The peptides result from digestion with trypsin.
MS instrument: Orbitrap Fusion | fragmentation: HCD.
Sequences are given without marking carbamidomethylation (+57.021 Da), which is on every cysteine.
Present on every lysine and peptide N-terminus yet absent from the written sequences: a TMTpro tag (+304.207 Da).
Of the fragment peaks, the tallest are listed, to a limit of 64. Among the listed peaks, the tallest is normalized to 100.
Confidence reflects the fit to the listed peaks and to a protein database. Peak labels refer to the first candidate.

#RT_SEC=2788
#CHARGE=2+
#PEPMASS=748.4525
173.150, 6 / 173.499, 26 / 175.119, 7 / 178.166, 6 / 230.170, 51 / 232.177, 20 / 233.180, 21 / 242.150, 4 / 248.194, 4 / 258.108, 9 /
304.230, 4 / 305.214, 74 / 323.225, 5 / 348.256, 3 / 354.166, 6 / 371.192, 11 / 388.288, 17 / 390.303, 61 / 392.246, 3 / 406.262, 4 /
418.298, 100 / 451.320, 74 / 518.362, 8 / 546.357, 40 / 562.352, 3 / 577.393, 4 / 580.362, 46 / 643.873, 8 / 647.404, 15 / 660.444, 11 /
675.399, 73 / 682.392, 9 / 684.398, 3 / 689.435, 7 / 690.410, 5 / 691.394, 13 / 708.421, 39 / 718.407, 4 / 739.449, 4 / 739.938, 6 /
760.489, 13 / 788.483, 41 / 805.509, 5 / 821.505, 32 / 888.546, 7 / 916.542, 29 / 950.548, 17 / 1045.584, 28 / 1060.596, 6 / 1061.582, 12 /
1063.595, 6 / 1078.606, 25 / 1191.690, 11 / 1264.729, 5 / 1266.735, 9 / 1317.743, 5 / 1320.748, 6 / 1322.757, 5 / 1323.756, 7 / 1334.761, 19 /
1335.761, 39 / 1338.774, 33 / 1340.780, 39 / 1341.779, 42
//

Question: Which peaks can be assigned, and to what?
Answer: {"451.320": "y1 +K", "580.362": "y2 +E", "708.421": "y3 +Q", "821.505": "y4 +L", "950.548": "y5 +E", "1078.606": "y6 +Q", "418.298": "b1 +I", "546.357": "b2 +Q", "675.399": "b3 +E", "788.483": "b4 +L", "916.542": "b5 +Q", "1045.584": "b6 +E", "562.352": "y2-H2O", "690.410": "y3-H2O", "691.394": "y3-NH3", "1060.596": "y6-H2O", "1061.582": "y6-NH3", "390.303": "a1", "518.362": "a2", "647.404": "a3", "760.489": "a4", "888.546": "a5", "739.449": "precursor-H2O^2", "739.938": "precursor-NH3^2", "242.150": "internal LQ", "258.108": "internal QE", "371.192": "internal QEL", "305.214": "whole tag"}

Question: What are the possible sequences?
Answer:
- IQELQEK (confidence 90%)
- LQELQEK (confidence 10%)
The I/L forms fit the peaks equally well.